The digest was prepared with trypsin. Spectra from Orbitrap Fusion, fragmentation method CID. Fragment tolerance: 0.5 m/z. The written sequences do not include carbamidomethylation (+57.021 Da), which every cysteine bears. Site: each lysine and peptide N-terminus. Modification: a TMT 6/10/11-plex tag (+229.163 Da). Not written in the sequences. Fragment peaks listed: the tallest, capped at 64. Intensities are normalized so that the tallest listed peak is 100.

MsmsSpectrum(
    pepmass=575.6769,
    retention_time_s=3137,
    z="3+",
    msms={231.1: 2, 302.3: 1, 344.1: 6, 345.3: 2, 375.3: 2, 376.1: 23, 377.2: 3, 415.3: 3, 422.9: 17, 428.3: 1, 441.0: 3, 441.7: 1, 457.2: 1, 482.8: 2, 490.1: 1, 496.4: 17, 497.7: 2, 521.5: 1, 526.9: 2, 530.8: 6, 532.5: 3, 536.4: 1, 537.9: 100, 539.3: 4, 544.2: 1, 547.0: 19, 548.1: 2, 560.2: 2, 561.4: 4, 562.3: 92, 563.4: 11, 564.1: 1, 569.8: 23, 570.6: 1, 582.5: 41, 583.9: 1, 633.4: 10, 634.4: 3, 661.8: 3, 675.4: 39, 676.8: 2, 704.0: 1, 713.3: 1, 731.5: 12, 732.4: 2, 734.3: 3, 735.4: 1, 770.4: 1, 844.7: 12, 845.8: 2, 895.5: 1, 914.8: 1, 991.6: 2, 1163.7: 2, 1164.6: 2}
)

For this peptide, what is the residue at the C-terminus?
Lysine, i.e. K.

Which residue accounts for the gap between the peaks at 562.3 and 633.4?
The distance between the peaks is 71.1, which fits the residue mass of alanine (A), 71.0.

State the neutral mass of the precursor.
1724.009 Da, obtained as 3 × (m/z − 1.00728).

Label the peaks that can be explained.
| m/z | ion |
|---|---|
| 376.1 | y1 |
| 377.2 | y1 iso1 |
| 422.9 | b6 2+ |
| 496.4 | b7 2+ |
| 497.7 | y6 2+ |
| 537.9 | b8-H2O 2+ |
| 547.0 | b8 2+ |
| 562.3 | y2 |
| 563.4 | y2 iso1 |
| 569.8 | precursor-H2O 3+ |
| 582.5 | b9 2+ |
| 633.4 | y3 |
| 634.4 | y3 iso1 |
| 675.4 | b10 2+ |
| 731.5 | b5 |
| 732.4 | b5 iso1 |
| 734.3 | y4 |
| 735.4 | y4 iso1 |
| 844.7 | b6 |
| 845.8 | b6 iso1 |

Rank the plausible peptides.
GAYPIIFTAWK
Est. probability: 0.99

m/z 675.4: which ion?
m/z 675.4 represents b10 2+, namely the first 10 residues (GAYPIIFTAW), charge 2+.

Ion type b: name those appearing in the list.
b5, b6, b7, b8, b9 and b10.